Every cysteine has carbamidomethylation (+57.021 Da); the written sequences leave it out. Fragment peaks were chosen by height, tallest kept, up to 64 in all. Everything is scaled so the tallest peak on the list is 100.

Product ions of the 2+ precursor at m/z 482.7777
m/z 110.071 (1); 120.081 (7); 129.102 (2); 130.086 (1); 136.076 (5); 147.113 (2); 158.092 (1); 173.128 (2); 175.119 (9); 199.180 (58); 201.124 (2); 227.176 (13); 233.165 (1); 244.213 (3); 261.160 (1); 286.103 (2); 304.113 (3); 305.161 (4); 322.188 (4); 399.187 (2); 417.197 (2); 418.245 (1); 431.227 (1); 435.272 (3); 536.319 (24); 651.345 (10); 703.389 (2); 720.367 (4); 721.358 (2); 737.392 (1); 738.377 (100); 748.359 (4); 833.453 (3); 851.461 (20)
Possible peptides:
- LLSDTLFR - 99%
Chemical formula: C44H73N11O13
Monoisotopic mass: 963.5389 Da
Intensity explained: 92%
From protein: 3-ketoacyl-CoA synthase (EHI_111000, C4M5I2)
Protein's organism: Entamoeba histolytica
Precursor neutral mass: 963.541 Da
Order not shown by the fragments: none
Annotated peaks:
immonium F: 120.081
y1-17: 158.092
internal LS-28: 173.128
y1: 175.119
a2: 199.180
internal LS: 201.124
b2: 227.176
internal LF-28: 233.165
internal LF: 261.160
internal SDT-18: 286.103
internal SDT: 304.113
y2-17: 305.161
y2: 322.188
internal LSDT: 417.197
y3-17: 418.245
y3: 435.272
y4: 536.319
y5: 651.345
y6-18: 720.367
y6-17: 721.358
y6: 738.377
y7-18: 833.453
y7: 851.461

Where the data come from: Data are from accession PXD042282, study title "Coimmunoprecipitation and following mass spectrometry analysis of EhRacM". Biological source: Entamoeba histolytica HM-1:IMSS. The sample: strain: HM-1:IMSS; material: trophozoites; genotype: HA-EhRacM overexpression; treatment: DSP crosslinking; medium: BIS medium; extract: anti-HA co-immunoprecipitation eluate. Proteins were cut into peptides with trypsin. Analysis was carried out on Orbitrap Fusion Lumos.